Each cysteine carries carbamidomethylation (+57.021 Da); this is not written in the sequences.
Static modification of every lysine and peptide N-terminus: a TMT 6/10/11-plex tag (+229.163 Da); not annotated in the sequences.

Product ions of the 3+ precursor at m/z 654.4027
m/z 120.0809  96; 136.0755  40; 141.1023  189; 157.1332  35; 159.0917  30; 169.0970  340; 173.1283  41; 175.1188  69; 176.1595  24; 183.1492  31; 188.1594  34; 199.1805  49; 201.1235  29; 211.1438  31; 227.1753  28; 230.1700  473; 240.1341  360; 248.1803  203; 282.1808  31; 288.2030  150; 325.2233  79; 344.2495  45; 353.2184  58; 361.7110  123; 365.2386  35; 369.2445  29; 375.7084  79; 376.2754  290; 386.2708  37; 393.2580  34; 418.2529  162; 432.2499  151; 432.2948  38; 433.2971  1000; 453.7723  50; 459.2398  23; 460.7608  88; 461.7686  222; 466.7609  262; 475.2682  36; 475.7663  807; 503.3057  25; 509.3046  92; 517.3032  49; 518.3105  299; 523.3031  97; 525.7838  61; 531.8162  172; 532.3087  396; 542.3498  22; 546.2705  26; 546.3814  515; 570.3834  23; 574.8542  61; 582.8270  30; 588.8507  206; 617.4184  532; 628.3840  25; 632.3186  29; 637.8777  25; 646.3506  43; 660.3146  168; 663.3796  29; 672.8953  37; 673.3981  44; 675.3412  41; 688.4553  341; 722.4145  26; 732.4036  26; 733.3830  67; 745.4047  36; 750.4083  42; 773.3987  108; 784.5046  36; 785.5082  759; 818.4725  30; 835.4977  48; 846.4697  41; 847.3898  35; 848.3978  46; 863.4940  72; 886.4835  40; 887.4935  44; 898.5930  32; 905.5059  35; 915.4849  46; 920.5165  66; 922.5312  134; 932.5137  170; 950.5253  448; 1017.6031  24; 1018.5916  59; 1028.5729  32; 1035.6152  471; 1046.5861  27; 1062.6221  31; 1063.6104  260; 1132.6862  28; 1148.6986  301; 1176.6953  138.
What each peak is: 136.08 -> imm(Y); 141.10 -> internal PA-CO; 169.10 -> internal PA; 173.13 -> internal SL-CO; 183.15 -> internal LP-CO; 199.18 -> internal IL-CO; 201.12 -> internal SL; 211.14 -> internal LP; 227.18 -> internal IL; 230.17 -> intact tag; 240.13 -> internal PAA; 282.18 -> internal LPA; 353.22 -> internal LPAA; 375.71 -> b4++; 376.28 -> y1; 386.27 -> b1; 393.26 -> y6++; 432.25 -> b5++; 433.30 -> y2; 466.76 -> b6-H2O++; 475.77 -> b6++; 523.30 -> b7-H2O++; 532.31 -> b7++; 546.38 -> y3; 588.85 -> b8++; 617.42 -> y4; 646.35 -> b3-NH3; 663.38 -> b3; 672.90 -> b10++; 673.40 -> b10++ isotope; 688.46 -> y5; 722.41 -> a4; 732.40 -> b4-H2O; 733.38 -> b4-NH3; 750.41 -> b4; 785.51 -> y6; 835.50 -> a5; 846.47 -> b5-NH3; 863.49 -> b5; 898.59 -> y7; 922.53 -> a6; 932.51 -> b6-H2O; 950.53 -> b6; 1035.62 -> a7; 1046.59 -> b7-NH3; 1063.61 -> b7; 1148.70 -> a8; 1176.70 -> b8
What it could be: {"RYNSLSILPAALGK": 0.99}
PTMs: only the fixed ones
Calculated monoisotopic mass: 1960.1875 Da
Precursor mass error: -0.6 ppm
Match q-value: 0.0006
Protein: Prostamide/prostaglandin F synthase (PRXL2B, Q8TBF2)
Species: Homo sapiens
Order taken from the database: Y2-N3

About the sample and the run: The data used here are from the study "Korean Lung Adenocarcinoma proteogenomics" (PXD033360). The sample was obtained from Homo sapiens. Conditions of this sample: material: lung tissue; clinical group: never-smoker lung adenocarcinoma without EGFR or ALK alteration; extract: tryptic peptides, high-pH reversed-phase fraction, global proteome; fraction: 2. Digestion protease: trypsin. The peptide ions were fragmented by HCD; the mass spectrometer was Q Exactive.